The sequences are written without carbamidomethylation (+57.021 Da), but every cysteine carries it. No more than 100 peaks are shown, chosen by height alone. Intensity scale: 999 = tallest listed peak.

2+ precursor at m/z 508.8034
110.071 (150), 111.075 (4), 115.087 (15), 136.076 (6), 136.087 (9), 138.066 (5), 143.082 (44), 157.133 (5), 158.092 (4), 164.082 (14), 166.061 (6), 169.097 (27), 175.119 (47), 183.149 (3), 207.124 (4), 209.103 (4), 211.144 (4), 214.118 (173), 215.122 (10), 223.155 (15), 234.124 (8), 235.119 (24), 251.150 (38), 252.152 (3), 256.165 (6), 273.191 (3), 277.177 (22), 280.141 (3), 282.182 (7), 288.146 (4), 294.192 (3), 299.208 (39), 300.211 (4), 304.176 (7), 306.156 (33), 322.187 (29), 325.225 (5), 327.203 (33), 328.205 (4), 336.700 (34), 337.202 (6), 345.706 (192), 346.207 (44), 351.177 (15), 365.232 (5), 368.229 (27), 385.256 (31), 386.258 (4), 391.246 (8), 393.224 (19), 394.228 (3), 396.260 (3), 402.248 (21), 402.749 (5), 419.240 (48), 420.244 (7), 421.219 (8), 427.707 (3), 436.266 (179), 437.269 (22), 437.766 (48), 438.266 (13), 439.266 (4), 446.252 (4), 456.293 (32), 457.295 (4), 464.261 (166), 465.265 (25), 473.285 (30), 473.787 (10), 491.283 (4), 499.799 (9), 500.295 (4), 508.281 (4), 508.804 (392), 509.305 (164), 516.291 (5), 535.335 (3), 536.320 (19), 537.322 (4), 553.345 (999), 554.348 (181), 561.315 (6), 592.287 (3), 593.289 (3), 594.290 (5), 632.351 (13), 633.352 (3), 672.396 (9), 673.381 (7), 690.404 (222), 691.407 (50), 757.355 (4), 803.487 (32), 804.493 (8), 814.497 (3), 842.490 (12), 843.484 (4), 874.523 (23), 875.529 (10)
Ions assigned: 175.119 -> y1 +R, 385.256 -> y3 +PL, 456.293 -> y4 +A, 553.345 -> y5 +P, 277.177 -> y5++, 690.404 -> y6 +H, 345.706 -> y6++, 803.487 -> y7 +L, 402.248 -> y7++, 874.523 -> y8 +A, 437.766 -> y8++, 473.285 -> y9++ +A, 143.082 -> b2 +AA, 214.118 -> b3 +A, 327.203 -> b4 +L, 464.261 -> b5 +H, 561.315 -> b6 +P, 632.351 -> b7 +A, 842.490 -> b9 +PL, 158.092 -> y1-NH3, 368.229 -> y3-NH3, 536.320 -> y5-NH3, 673.381 -> y6-NH3, 446.252 -> b5-H2O, 115.087 -> a2, 299.208 -> a4, 436.266 -> a5, 814.497 -> a9, 499.799 -> precursor-H2O++, 508.804 -> precursor++, 169.097 -> int. PA, 183.149 -> int. PL-CO, 207.124 -> int. HP-CO, 211.144 -> int. PL, 223.155 -> int. LH-CO, 235.119 -> int. HP, 251.150 -> int. LH, 256.165 -> int. AAL, 282.182 -> int. APL, 306.156 -> int. HPA, 322.187 -> int. ALH, 393.224 -> int. AALH, 419.240 -> int. ALHP, 110.071 -> imm H, 111.075 -> imm H iso1, 215.122 -> b3 iso1, 252.152 -> int. LH iso1, 300.211 -> a4 iso1, 328.205 -> b4 iso1, 346.207 -> y6++ iso1, 386.258 -> y3 iso1, 394.228 -> int. AALH iso1, 402.749 -> y7++ iso1, 420.244 -> int. ALHP iso1, 437.269 -> a5 iso1, 438.266 -> y8++ iso1, 457.295 -> y4 iso1, 465.265 -> b5 iso1, 473.787 -> y9++ iso1, 509.305 -> precursor++ iso1, 537.322 -> y5-NH3 iso1, 554.348 -> y5 iso1, 633.352 -> b7 iso1, 691.407 -> y6 iso1, 804.493 -> y7 iso1, 875.529 -> y8 iso1
Matches:
* AAALHPAPLR (prob. 0.99)
Formula: C46H77N15O11
Monoisotopic mass: 1015.5927 Da
Precursor mass error: -0.4 ppm
Intensity explained: 95%
Cleavages seen: 8 of 9
Neutral mass: 1015.592 Da
Residues whose order the peaks leave open: P8-L9

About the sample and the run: The sample: run type: standard. MS/MS fragmentation: HCD. The sample consists of synthetic peptides.